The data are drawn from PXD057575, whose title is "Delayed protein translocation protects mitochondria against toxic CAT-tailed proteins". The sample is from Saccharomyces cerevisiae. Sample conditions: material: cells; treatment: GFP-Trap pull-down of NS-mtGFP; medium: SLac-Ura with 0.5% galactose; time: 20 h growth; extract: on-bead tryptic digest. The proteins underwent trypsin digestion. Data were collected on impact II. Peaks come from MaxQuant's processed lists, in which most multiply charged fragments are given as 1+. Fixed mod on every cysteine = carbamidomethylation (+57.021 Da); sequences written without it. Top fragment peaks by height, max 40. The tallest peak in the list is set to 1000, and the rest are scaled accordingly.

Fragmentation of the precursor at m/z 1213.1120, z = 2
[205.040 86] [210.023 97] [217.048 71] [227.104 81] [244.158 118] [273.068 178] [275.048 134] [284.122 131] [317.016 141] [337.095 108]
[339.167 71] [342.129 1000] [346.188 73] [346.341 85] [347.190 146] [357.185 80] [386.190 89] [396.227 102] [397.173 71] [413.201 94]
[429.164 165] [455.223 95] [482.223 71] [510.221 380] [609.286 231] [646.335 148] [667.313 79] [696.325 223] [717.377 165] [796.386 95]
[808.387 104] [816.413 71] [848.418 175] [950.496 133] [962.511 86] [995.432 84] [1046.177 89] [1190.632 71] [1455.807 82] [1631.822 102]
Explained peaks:
| m/z | ion |
|---|---|
| 347.19 | y3 |
| 646.34 | y6 |
| 717.38 | y7 |
| 848.42 | y8 |
| 413.20 | b4 |
| 696.33 | b7 |
| 510.22 | b5-H2O |
| 284.12 | internal DPA |
| 342.13 | internal PED |
| 609.29 | internal PEDPAV |
Best match: VSPEDPAVQAELDLIMAGIEAEK - good, 90%
Modified residues: none; Molecular formula: C105H173N25O38S; Monoisotopic mass: 2424.2094 Da; Protein match: Galactose transporter (GAL2, P13181); Protein's organism: Saccharomyces cerevisiae; Residues whose order the peaks leave open: V1-E4, D5-A7, V8-I15, G18-E20, A21-K23